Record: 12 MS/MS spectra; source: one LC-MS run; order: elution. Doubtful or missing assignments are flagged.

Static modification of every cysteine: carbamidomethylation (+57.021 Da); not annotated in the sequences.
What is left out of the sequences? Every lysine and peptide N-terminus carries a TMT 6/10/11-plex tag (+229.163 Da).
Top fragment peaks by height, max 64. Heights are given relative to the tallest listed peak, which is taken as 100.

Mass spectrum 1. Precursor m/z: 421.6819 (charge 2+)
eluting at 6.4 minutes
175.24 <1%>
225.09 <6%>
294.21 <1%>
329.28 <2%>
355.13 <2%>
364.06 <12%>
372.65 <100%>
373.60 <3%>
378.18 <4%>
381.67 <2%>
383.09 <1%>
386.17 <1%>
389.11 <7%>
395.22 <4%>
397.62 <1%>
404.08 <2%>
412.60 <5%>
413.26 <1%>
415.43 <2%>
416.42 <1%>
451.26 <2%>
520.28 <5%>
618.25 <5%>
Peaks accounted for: nothing assigned
Sequence: none found

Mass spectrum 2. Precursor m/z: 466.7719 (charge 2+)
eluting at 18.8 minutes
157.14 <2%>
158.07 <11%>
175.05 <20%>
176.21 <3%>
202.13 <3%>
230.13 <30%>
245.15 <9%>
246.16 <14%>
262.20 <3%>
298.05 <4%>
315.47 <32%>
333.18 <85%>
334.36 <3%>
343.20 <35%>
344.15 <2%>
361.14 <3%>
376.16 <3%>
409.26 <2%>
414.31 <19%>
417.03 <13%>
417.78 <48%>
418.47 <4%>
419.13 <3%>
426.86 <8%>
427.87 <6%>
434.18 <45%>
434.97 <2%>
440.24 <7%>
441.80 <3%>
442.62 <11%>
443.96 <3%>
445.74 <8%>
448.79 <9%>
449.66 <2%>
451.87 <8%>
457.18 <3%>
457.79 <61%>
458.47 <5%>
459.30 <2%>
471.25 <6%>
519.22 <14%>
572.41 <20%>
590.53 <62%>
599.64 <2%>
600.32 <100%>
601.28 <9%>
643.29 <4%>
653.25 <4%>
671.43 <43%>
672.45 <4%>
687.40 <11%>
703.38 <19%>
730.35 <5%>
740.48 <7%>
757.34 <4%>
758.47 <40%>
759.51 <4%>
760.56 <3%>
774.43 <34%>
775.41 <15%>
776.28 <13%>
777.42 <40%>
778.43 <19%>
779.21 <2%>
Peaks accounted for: 600.32 (b4); 333.18 (y3); 457.79 (prec-H2O^2+); 671.43 (b5); 758.47 (b6); 343.20 (b1); 175.05 (y1); 414.31 (b2); 519.22 (y5); 158.07 (y1-NH3); 245.15 (y2-NH3); 601.28 (b4 13C); 740.48 (b6-H2O); 471.25 (b3); 759.51 (b6 13C); 672.45 (b5 13C); 262.20 (y2); 157.14 (y1-H2O)
Sequence: IAGEASR - 0.85; alternatively something unlisted - 0.15
PTMs: only the fixed ones; Monoisotopic mass: 931.5290 Da

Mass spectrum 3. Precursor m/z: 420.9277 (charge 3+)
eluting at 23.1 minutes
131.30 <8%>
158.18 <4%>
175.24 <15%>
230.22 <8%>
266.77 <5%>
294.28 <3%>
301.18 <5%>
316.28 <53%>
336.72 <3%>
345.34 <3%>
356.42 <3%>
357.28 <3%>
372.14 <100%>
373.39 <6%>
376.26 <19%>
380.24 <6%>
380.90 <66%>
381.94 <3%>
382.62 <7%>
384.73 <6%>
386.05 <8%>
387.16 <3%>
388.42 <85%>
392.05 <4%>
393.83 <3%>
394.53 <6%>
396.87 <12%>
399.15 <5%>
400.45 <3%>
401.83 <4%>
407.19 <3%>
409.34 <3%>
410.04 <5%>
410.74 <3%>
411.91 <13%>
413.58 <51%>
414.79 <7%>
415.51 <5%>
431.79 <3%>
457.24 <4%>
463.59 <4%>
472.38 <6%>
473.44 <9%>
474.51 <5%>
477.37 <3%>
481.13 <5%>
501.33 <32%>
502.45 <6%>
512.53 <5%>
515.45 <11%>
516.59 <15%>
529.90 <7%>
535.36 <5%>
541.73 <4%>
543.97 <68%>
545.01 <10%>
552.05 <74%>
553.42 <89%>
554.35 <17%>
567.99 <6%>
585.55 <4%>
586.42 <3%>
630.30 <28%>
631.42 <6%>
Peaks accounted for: 372.14 (b2); 543.97 (b6^2+); 380.90 (y4^2+); 501.33 (b3); 630.30 (b4); 175.24 (y1); 515.45 (y2-NH3); 473.44 (a3); 502.45 (b3 13C); 301.18 (b1)
Sequence: AAEEVKR - 0.85; alternatively something unlisted - 0.15
PTMs: only the fixed ones; Monoisotopic mass: 1259.7603 Da

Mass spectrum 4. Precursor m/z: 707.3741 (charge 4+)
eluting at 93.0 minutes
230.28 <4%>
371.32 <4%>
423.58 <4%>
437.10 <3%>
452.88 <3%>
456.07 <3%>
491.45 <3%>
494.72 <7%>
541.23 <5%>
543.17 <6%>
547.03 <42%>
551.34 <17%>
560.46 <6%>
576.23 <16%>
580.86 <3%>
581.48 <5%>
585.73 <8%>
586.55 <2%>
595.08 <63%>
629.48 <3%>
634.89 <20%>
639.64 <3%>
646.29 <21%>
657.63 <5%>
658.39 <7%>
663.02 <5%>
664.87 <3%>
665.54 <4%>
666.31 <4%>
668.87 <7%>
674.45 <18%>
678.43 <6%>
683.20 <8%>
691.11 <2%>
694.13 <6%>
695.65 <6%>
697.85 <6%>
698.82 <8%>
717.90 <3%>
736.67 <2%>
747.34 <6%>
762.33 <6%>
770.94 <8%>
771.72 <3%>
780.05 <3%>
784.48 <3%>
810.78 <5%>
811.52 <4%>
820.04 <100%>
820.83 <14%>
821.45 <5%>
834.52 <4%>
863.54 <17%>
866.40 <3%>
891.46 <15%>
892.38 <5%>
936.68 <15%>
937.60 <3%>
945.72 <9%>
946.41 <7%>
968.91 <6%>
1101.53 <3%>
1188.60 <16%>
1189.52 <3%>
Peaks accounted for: 820.04 (y11^2+); 595.08 (b10^2+); 547.03 (y11^3+ or b3); 646.29 (b4); 551.34 (b9^2+); 1188.60 (b10); 576.23 (y12^3+); 891.46 (b7); 683.20 (prec-H3PO4^4+); 585.73 (b10-H2O^2+ or y7-H3PO4^2+); 560.46 (y3); 747.34 (b5); 892.38 (b7 13C); 834.52 (b6); 1189.52 (b10 13C); 780.05 (b14^2+); 1101.53 (b9)
Sequence: TESVTSGPLSPEGSPSKS(+79.97)PSK - 0.80; alternatively TESVTSGPLSPEGSPS(+79.97)KSPSK - 0.10; alternatively TESVTSGPLSPEGSPSKSPS(+79.97)K - 0.05
Localization is not certain.

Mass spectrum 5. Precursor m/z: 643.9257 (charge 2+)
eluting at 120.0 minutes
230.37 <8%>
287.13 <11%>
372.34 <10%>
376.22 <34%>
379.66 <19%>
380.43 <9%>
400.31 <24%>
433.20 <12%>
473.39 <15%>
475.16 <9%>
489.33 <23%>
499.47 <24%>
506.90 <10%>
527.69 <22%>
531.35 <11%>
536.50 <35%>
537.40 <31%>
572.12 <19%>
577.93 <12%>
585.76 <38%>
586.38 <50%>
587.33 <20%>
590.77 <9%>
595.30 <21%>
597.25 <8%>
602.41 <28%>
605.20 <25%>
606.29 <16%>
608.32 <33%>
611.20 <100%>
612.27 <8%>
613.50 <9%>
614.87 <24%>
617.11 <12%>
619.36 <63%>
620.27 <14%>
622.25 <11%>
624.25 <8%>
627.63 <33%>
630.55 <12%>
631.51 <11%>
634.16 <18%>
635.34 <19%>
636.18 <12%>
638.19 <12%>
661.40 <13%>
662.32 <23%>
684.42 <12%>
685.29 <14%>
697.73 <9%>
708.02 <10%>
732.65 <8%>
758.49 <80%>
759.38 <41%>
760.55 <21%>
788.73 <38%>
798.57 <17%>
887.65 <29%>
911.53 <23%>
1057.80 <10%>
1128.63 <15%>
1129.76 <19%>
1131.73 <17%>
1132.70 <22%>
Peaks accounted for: 788.73 (y5); 376.22 (y1); 887.65 (y6); 602.41 (y3); 400.31 (b2); 499.47 (b3); 489.33 (y2); 911.53 (b7); 798.57 (b6); 685.29 (b5); 287.13 (b1); 372.34 (a2)
Sequence: GLVGEIIK - 0.75; alternatively something unlisted - 0.25

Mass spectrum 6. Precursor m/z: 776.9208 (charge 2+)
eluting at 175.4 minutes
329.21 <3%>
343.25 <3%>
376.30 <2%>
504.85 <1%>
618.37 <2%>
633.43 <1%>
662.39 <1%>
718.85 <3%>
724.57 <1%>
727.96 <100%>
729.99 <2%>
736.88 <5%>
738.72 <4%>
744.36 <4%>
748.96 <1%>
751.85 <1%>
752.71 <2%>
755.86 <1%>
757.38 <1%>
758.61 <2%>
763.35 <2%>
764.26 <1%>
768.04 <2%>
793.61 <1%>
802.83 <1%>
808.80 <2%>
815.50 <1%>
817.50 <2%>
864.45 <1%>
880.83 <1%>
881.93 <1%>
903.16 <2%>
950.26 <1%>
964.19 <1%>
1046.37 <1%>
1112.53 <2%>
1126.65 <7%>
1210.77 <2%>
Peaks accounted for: 727.96 (prec-H3PO4^2+); 1126.65 (b8-H3PO4); 329.21 (y3); 343.25 (b1); 1112.53 (y10-H3PO4); 768.04 (prec-H2O^2+); 1210.77 (y10)
Sequence: LPYLVELS(+79.97)PGR - 0.25; alternatively something unlisted - 0.75

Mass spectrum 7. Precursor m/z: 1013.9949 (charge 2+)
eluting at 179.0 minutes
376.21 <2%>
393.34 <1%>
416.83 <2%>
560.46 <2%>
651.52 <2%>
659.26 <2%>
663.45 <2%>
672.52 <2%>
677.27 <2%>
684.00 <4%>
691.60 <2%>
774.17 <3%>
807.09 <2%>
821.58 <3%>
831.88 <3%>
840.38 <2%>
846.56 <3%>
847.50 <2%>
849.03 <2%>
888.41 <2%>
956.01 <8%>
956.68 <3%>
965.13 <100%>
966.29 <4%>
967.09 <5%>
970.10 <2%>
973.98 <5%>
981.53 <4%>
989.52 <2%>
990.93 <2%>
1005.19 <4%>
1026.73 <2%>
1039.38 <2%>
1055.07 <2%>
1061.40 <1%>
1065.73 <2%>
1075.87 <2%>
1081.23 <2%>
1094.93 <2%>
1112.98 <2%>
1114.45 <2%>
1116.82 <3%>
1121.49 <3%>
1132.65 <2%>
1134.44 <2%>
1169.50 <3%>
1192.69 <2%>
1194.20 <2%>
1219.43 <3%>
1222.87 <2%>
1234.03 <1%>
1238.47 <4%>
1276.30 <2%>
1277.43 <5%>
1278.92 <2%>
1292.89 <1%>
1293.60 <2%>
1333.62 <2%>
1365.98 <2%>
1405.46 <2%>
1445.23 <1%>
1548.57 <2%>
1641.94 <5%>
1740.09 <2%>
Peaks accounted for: 965.13 (prec-H3PO4^2+); 1641.94 (b13-H3PO4); 1005.19 (prec-H2O^2+); 684.00 (y12-H3PO4^2+); 1238.47 (y11-H3PO4); 989.52 (b7)
Sequence: YLGQGLQYGS(+79.97)FTDLR - 0.85; alternatively something unlisted - 0.15
PTMs: phosphorylation on S10; Monoisotopic mass: 2025.9764 Da

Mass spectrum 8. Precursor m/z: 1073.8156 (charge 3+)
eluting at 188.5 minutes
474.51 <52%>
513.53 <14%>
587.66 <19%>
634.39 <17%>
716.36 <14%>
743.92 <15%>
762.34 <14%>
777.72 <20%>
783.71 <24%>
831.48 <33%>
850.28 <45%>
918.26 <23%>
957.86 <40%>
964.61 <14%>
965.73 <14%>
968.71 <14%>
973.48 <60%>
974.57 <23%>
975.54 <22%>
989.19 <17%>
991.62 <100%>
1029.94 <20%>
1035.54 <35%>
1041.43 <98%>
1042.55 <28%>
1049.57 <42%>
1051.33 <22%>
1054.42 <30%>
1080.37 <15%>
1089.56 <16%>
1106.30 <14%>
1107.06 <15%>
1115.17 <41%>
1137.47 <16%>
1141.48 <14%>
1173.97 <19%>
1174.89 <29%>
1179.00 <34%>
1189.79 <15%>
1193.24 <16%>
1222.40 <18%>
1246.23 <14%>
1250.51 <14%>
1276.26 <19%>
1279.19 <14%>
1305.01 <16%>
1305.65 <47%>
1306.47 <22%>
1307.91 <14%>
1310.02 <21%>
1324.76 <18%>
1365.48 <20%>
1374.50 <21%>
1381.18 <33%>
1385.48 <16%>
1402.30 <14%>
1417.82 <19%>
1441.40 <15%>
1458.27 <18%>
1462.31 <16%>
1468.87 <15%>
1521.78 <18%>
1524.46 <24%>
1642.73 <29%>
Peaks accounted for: nothing assigned
Sequence: none found

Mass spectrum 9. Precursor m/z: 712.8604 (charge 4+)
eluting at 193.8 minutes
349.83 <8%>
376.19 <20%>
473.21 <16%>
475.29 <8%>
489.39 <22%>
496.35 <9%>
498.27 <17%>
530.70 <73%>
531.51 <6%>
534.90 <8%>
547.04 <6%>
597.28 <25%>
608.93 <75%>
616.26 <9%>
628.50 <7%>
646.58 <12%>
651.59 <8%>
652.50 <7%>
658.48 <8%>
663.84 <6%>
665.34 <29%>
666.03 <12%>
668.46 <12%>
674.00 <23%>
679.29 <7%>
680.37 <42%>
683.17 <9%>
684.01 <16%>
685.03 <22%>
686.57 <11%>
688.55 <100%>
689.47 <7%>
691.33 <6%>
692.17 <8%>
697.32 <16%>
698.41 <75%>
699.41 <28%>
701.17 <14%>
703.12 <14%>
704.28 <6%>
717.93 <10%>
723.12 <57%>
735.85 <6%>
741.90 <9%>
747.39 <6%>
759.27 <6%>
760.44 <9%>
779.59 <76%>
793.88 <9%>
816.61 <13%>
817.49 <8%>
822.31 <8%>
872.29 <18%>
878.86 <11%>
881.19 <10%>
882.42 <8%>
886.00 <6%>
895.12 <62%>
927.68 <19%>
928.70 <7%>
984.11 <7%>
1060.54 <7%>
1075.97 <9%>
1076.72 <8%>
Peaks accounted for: 688.55 (prec-H3PO4^4+); 779.59 (y13^2+); 608.93 (y10^2+); 698.41 (b6); 530.70 (y9^2+ or y14-H3PO4^3+); 895.12 (b15^2+); 723.12 (y12^2+); 680.37 (b6-H2O); 665.34 (y11^2+); 674.00 (y12-H3PO4^2+); 489.39 (y4); 927.68 (y15^2+); 473.21 (b3); 703.12 (b12^2+); 717.93 (y18^3+); 760.44 (b13^2+); 1075.97 (y18^2+ or b18^2+); 984.11 (y16^2+); 1060.54 (y9); 886.00 (b15-H2O^2+)
Sequence: GSVGPAPSLS(+79.97)ELDLRPPS(+79.97)PINLSR - 0.90
PTMs: phosphorylation on S10 and phosphorylation on S18; Monoisotopic mass: 2847.4136 Da

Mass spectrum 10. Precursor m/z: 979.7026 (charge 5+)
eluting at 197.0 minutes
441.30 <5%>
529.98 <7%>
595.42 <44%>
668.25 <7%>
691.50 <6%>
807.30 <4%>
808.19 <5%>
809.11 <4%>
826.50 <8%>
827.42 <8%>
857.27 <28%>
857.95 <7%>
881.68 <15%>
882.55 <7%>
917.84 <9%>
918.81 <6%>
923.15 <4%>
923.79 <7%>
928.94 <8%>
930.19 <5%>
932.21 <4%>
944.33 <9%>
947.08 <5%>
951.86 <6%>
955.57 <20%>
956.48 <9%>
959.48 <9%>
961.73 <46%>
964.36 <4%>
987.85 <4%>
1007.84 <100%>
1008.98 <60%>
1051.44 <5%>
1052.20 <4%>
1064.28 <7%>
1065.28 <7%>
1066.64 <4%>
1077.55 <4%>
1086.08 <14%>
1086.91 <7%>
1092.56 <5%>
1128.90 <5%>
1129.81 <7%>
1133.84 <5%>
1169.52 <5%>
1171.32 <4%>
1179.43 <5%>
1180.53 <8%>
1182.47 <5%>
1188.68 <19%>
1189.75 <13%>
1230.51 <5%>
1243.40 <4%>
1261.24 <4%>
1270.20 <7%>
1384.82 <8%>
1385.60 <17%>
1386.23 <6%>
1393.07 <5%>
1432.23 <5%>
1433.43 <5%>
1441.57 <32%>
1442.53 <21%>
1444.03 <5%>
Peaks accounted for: 1007.84 (y17^2+); 1441.57 (b22^2+ or y36^3+); 857.27 (b11^2+); 1188.68 (y8); 881.68 (y5); 1086.08 (b16-H3PO4^2+); 1189.75 (y8 13C); 944.33 (b13^2+); 1384.82 (b21^2+); 882.55 (y5 13C); 1179.43 (y20^2+); 441.30 (y5^2+); 1128.90 (y19^2+)
Sequence: SQQQKPEEEAVSSSQS(+79.97)PTATEIPGPLGSGLM(+15.99)PPLPFFNK - 0.60; alternatively SQQQKPEEEAVSSS(+79.97)QSPTATEIPGPLGSGLM(+15.99)PPLPFFNK - 0.10; alternatively SQQQKPEEEAVSS(+79.97)SQSPTATEIPGPLGSGLM(+15.99)PPLPFFNK - 0.05; alternatively SQQQKPEEEAVS(+79.97)SSQSPTATEIPGPLGSGLM(+15.99)PPLPFFNK - 0.05; alternatively something unlisted - 0.20
Localization is not certain.

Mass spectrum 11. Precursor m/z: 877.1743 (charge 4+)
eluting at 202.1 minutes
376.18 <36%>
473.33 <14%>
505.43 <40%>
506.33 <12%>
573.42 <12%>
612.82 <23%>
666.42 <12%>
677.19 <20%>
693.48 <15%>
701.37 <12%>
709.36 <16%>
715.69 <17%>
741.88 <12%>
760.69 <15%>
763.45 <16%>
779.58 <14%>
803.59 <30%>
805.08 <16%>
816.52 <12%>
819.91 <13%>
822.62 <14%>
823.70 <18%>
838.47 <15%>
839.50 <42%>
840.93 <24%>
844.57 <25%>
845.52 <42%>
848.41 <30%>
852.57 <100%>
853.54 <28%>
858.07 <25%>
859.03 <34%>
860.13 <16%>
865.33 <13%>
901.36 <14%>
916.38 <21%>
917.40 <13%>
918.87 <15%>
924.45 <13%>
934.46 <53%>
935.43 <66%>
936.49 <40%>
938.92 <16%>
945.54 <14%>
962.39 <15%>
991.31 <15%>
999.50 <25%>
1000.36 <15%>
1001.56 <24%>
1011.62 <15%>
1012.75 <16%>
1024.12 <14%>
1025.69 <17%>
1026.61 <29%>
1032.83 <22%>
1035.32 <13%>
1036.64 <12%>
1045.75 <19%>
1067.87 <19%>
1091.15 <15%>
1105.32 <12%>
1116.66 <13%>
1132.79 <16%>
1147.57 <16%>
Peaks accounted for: nothing assigned
Sequence: not identified

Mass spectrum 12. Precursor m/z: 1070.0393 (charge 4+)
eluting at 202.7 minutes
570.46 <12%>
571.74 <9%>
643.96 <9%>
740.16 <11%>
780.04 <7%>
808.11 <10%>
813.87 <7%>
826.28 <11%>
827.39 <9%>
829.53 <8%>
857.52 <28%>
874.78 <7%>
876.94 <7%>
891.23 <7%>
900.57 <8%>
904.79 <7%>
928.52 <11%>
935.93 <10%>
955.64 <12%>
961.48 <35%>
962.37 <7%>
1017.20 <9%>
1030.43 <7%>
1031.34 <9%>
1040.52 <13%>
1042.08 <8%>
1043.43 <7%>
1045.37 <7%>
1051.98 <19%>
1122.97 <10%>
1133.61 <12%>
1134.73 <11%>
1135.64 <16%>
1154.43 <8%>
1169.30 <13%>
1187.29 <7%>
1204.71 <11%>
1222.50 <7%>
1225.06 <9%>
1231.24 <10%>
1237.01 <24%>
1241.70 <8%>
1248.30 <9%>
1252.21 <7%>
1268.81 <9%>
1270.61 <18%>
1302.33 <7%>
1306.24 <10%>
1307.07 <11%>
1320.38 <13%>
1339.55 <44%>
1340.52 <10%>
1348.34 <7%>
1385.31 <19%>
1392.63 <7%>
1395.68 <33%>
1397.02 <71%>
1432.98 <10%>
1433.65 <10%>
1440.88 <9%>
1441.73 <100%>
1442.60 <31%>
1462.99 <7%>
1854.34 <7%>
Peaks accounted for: nothing assigned
Sequence: not identified

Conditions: This sample is of Mus musculus origin. The study asks how striatal RasGRP1 contributes to L-DOPA-induced dyskinesia in a 6-hydroxydopamine lesioned mouse model of Parkinson disease. Striatum from wild type and RasGRP1 knockout mice treated with L-DOPA was analysed by TMT-labelled phosphoproteomics, with both genotypes multiplexed in each plex. Conditions of this sample: material: striatum; treatment: L-DOPA; extract: phosphopeptide enrichment (Fe-NTA). Enzyme used for proteolysis: trypsin. Data were collected with CID fragmentation on Orbitrap Fusion. Low-resolution MS/MS; allow 0.5 m/z on fragment masses.